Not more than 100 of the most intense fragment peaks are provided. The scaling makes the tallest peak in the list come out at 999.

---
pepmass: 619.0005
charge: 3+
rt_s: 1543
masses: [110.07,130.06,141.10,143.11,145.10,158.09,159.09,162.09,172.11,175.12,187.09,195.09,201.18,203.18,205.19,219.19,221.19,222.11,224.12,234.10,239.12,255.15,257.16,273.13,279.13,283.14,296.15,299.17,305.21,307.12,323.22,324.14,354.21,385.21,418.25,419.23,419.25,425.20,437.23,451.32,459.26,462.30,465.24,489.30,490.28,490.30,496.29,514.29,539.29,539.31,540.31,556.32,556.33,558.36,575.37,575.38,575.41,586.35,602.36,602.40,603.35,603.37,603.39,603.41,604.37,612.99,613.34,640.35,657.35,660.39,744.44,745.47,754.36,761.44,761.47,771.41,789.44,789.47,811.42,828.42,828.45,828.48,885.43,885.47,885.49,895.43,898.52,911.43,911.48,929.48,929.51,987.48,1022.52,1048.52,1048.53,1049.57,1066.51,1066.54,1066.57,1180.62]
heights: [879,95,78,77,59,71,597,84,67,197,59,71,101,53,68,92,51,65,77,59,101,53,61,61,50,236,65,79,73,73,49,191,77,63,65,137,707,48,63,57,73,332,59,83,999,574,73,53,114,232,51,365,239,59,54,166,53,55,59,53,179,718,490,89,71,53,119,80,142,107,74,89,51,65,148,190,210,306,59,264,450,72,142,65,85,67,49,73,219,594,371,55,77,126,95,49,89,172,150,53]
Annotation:
ion	m/z
y1 +R	175.12
y4 +GQV	459.26
y5 +P	556.32
y7 +NT	771.41
y8 +G	828.45
y9 +T	929.48
y9(2+)	465.24
y10 +H	1066.54
b1 +(+304.21)-N	419.25
b2 +A	490.28
b3 +L	603.37
b4 +W	789.47
b6(2+) +HT	514.29
y1-NH3	158.09
y2-NH3	257.16
y3-NH3	385.21
y5-NH3	539.29
y6-NH3	640.35
y9-H2O	911.48
y10-H2O	1048.53
b3-NH3	586.35
b7-H2O	1066.57
b8-H2O	1180.62
a2	462.30
a3	575.38
parent-H2O(3+)	612.99
internal PGQ	283.14
internal WH-CO	296.15
internal WH	324.14
internal WHT	425.20
immonium H	110.07
immonium W	159.09
Putative IDs: {"(+304.21)-NALWHTGNTPGQVR": 0.99}
Modified residues: an iTRAQ 8-plex tag on the N-terminus | Molecular formula: C74[13C]7H127N26[15N]O23 | Error: -0.4 ppm | Explained intensity: 54% | Backbone bonds with an ion: 10 of 13 | Protein's organism: Felis catus | Stretches of unproven order: N8-T9, G11-V13

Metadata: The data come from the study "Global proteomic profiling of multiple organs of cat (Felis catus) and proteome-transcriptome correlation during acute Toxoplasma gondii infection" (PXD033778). Sample from Felis catus. Experimental condition: time: 7 days post-infection. Proteolysis was carried out with trypsin. Source instrument: TripleTOF 5600.